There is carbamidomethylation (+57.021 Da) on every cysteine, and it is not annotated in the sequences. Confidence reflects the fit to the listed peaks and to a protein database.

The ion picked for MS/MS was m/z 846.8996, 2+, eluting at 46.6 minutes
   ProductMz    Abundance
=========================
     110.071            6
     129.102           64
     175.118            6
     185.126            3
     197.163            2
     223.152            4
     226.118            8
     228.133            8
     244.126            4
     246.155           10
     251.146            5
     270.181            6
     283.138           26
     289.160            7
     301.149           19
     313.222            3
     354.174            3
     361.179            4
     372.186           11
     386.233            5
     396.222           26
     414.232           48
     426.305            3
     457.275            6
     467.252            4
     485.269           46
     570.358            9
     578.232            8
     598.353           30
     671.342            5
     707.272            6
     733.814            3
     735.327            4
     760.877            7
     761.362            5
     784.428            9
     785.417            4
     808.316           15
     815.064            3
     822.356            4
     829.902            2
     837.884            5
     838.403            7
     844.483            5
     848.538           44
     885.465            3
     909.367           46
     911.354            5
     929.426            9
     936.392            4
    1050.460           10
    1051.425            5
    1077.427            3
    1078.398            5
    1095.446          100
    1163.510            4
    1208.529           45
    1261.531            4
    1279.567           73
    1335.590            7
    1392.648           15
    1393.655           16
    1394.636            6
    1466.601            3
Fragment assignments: 175.118 is y1 +R, 289.160 is y2 +N, 578.232 is y4 +CE, 707.272 is y5 +E, 808.316 is y6 +T, 909.367 is y7 +T, 1095.446 is y8 +W, 1208.529 is y9 +I, 1279.567 is y10 +A, 1392.648 is y11 +I, 760.877 is y12^2 +K, 301.149 is b3 +GDK, 414.232 is b4 +I, 485.269 is b5 +A, 598.353 is b6 +I, 784.428 is b7 +W, 1077.427 is y8-H2O, 283.138 is b3-H2O, 396.222 is b4-H2O, 457.275 is a5, 570.358 is a6, 185.126 is IA internal, 244.126 is DK internal, 313.222 is KIA internal, 426.305 is KIAI internal, 1393.655 is y11 13C
Possible identities:
1. GDKIAIWTTECENR, secure
Mods: only the fixed ones | Precursor mass error: -5.4 ppm | Explained intensity: 66% | Protein: Eukaryotic translation initiation factor 4E (EIF4E, P06730) | Residues: 160-173 | Species: Homo sapiens | Precursor neutral mass: 1691.785 Da

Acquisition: The biological source of the sample is Homo sapiens. Proteolytic enzyme: trypsin. The peptide ions were fragmented by HCD.